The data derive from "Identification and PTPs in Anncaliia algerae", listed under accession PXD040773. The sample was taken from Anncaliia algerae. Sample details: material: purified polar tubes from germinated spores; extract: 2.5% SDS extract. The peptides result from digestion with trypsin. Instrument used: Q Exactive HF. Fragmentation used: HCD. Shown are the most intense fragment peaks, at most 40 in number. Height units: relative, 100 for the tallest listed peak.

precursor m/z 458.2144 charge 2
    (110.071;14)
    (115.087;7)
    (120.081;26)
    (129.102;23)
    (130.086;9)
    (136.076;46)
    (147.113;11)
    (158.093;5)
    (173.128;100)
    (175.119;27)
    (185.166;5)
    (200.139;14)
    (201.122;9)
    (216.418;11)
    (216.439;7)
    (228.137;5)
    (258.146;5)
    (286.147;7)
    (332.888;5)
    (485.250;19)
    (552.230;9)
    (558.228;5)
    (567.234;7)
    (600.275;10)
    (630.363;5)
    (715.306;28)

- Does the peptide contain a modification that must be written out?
  Nope.

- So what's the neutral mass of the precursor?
  Neutral mass = 2 × (m/z − 1.00728) = 914.414 Da.

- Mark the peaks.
  173.128 is a_2; 136.076 is Imm-Y; 715.306 is y_5; 175.119 is y_1; 120.081 is Imm-F; 485.250 is y_3; 600.275 is y_4; 201.122 is b_2; 158.093 is y_1-17

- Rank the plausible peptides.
  1) SIDDFYR (fairly high)

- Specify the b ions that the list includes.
  b2.

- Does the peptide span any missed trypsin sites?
  Missed sites: 0.

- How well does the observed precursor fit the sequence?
  Calculation gives m/z 458.2140, hence an error of +0.9 ppm.

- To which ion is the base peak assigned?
  At m/z 173.128: a_2, corresponding to the first 2 residues (SI), charge 1+, minus CO.